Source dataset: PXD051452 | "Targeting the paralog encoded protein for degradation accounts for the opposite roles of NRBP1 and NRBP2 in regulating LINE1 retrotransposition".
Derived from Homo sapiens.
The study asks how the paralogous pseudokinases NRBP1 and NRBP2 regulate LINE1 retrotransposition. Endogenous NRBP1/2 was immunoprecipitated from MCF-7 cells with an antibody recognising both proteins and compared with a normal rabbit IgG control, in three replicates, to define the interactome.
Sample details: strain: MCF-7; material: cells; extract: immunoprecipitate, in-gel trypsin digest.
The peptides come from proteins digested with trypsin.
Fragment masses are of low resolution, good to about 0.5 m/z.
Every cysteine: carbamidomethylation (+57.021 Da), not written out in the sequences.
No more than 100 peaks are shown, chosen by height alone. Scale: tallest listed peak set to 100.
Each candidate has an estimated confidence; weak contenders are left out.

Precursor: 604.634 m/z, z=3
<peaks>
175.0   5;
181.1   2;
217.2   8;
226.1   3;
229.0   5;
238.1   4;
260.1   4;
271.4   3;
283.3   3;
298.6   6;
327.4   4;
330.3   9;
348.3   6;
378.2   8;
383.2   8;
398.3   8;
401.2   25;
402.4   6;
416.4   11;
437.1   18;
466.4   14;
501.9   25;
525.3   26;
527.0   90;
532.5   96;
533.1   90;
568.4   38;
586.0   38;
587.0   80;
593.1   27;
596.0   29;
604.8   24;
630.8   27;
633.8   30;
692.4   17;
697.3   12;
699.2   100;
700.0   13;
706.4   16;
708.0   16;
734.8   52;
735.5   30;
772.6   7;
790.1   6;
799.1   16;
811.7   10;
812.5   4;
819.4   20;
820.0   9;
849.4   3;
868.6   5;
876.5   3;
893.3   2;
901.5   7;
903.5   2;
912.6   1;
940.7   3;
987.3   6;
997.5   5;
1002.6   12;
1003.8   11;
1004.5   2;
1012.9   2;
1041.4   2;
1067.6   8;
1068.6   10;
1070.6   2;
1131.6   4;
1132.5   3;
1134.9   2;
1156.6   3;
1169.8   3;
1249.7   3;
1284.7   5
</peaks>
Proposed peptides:
- TDKAHKETENEKPER: near certain
Mods: none | Molecular formula: C74H122N24O29 | Calculated mass: 1810.8810 Da | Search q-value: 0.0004 | Protein match: Midasin (MDN1, Q9NU22) | Protein's organism: Homo sapiens | Observed mass: 1810.880 Da
Fragment annotation: 699.2 y11(2+); 734.8 y12(2+); 630.8 y10(2+); 525.3 a5; 401.2 y3; 501.9 y8(2+); 819.4 b14(2+); 706.4 b12(2+); 466.4 y11(3+); 1002.6 y8; 697.3 b12-H2O(2+); 416.4 b4; 398.3 b4-H2O; 217.2 b2; 378.2 y9(3+); 383.2 y3-H2O; 772.6 y6; 901.5 y7; 402.4 y3 M+1; 175.0 y1; 1131.6 y9; 1132.5 y9 M+1